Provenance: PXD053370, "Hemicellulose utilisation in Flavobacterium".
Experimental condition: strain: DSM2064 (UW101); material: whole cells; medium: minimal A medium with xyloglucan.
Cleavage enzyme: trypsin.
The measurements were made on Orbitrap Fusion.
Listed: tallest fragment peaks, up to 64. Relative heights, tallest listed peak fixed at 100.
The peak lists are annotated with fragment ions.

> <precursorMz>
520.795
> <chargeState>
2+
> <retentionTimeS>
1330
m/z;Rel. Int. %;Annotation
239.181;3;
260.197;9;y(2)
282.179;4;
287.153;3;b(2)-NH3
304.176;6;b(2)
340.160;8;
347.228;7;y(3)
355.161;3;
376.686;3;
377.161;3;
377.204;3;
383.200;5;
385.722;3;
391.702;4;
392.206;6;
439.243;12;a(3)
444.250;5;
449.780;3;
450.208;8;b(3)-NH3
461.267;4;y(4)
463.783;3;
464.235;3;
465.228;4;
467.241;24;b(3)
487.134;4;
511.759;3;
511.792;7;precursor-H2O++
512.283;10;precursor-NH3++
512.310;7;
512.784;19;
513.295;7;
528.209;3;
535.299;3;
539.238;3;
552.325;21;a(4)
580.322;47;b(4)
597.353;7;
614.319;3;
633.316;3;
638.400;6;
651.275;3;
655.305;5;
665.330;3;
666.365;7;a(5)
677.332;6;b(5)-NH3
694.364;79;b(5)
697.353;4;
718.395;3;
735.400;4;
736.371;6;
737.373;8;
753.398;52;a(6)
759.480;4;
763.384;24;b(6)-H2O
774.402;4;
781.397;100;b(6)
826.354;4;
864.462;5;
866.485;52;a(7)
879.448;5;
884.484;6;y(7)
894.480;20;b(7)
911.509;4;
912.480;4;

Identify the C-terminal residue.
Lysine (K)

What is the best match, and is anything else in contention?
RFYINSLK
Confidence: 0.99

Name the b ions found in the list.
b2, b3, b4, b5, b6 and b7.